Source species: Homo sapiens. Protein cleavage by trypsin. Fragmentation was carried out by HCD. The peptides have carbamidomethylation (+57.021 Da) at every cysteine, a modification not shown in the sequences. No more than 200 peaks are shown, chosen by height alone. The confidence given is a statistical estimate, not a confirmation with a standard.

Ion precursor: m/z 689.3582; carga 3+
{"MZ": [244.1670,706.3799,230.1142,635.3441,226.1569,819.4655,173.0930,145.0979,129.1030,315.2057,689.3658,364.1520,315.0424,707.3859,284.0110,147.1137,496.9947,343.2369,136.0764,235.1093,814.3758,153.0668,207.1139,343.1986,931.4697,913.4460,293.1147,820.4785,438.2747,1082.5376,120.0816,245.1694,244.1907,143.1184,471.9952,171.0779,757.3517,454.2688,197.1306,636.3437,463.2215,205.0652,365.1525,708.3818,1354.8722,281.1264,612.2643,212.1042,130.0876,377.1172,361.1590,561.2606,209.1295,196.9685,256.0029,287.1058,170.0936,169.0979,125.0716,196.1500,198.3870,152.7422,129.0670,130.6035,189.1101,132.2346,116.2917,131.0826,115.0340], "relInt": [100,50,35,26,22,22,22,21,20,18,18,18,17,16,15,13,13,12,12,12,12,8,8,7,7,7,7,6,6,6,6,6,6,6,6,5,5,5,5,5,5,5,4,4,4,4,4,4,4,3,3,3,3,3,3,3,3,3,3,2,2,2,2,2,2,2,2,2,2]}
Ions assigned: 147.11 [y1 +K] | 244.17 [y2 +P] | 343.24 [y3 +V] | 635.34 [y5 +YE] | 706.38 [y6 +A] | 819.47 [y7 +I] | 173.09 [b2 +TA] | 230.11 [b3 +G] | 343.20 [b4 +I] | 129.10 [y1-H2O] | 130.09 [y1-NH3] | 226.16 [y2-H2O] | 454.27 [y4-H2O] | 212.10 [b3-H2O] | 438.27 [b5-H2O] | 757.35 [b8-H2O] | 814.38 [b9-H2O] | 913.45 [b10-H2O] | 145.10 [a2] | 315.21 [a4] | 129.07 [internal-AG] | 197.13 [internal-VP] | 205.07 [internal-M(ox)G] | 207.11 [internal-AY-CO] | 235.11 [internal-AY] | 293.11 [internal-YE] | 361.16 [internal-M(ox)GGV] | 364.15 [internal-AYE] | 377.12 [internal-DM(ox)GG] | 463.22 [internal-AYEV] | 136.08 [immonium Y] | 245.17 [y2 13C] | 365.15 [internal-AYE 13C] | 636.34 [y5 13C] | 707.39 [y6 13C]
Possible identities:
#1 TAGILDM(ox)GGVSTQIAYEVPK - firm, 99%
Theoretical neutral mass: 2065.0402 Da
Precursor error: +6.1 ppm
Source protein: Ectonucleoside triphosphate diphosphohydrolase 4 (ENTPD4, Q9Y227)
Observed mass: 2065.053 Da
Order taken from the database: T1-A2, L5-Q13, Y16-E17